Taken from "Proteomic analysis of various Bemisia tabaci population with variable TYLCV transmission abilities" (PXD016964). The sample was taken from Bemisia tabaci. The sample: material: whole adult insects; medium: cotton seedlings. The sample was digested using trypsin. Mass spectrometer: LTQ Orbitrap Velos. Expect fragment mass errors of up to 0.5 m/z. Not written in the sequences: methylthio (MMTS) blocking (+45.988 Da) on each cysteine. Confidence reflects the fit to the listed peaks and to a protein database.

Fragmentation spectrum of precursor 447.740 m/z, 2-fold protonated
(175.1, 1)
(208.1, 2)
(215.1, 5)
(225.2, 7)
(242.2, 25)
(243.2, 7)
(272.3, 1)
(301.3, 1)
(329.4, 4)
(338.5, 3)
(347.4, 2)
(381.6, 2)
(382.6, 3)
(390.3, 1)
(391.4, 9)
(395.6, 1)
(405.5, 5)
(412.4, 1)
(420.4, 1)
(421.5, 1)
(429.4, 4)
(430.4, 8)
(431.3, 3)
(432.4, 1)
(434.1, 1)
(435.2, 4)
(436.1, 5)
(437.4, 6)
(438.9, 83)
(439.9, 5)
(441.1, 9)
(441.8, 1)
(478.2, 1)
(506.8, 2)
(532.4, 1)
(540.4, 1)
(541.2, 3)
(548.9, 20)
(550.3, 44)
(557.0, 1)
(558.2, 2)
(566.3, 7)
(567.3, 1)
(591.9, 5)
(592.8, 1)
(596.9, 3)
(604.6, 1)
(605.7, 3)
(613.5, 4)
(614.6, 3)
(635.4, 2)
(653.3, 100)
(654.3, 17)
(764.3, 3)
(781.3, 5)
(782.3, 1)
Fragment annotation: 437.4 y(3)+ +VYR | 566.3 y(4)+ +E | 653.3 y(5)+ +S | 781.3 y(6)+ +Q | 391.4 y(6)++ | 242.2 b(2)+ +IQ | 635.4 y(5)-H2O+ | 764.3 y(6)-NH3+ | 225.2 b(2)-NH3+ | 441.1 b(4)-NH3+ | 438.9 p-H2O++ | 567.3 y(4)+ isotope | 654.3 y(5)+ isotope | 782.3 y(6)+ isotope
What it could be:
#1 IQSEVYR, 99%
PTMs: none
Molecular formula: C39H63N11O13
Intensity explained: 62%
Measured neutral mass: 893.465 Da